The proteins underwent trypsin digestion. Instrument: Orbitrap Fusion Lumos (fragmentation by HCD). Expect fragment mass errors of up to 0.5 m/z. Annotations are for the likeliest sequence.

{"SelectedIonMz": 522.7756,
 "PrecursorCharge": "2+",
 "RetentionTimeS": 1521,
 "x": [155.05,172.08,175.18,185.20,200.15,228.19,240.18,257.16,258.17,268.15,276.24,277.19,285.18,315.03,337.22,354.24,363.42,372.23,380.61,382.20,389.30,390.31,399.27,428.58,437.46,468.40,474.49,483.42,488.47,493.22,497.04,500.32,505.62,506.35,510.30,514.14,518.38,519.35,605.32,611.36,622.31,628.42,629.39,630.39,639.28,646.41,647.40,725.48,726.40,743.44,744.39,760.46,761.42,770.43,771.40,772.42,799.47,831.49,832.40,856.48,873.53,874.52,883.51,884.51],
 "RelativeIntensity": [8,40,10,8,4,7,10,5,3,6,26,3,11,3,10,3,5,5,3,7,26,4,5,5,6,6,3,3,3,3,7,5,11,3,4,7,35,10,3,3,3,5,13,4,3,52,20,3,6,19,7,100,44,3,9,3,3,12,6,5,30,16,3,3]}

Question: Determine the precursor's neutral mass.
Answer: A neutral mass of 1043.537 Da follows from (m/z − 1.00728) × 2.

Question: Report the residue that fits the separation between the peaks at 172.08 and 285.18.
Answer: The residue matching the gap of 113.10 is leucine or isoleucine (L/I), residue mass 113.08.

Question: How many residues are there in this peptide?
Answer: It contains 9 residues.

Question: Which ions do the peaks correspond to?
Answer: 175.18: y1, 276.24: y2, 389.30: y3, 518.38: y4, 646.41: y5, 760.46: y6, 873.53: y7, 172.08: b2, 285.18: b3, 399.27: b4, 500.32: y4-H2O, 629.39: y5-NH3, 743.44: y6-NH3, 856.48: y7-NH3, 155.05: b2-NH3, 268.15: b3-NH3, 382.20: b4-NH3, 510.30: b5-NH3, 639.28: b6-NH3, 257.16: a3, 390.31: y3 isotope, 519.35: y4 isotope, 630.39: y5-NH3 isotope, 647.40: y5 isotope, 744.39: y6-NH3 isotope, 761.42: y6 isotope, 874.52: y7 isotope

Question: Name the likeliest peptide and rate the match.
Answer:
  GNLNQEITR 99%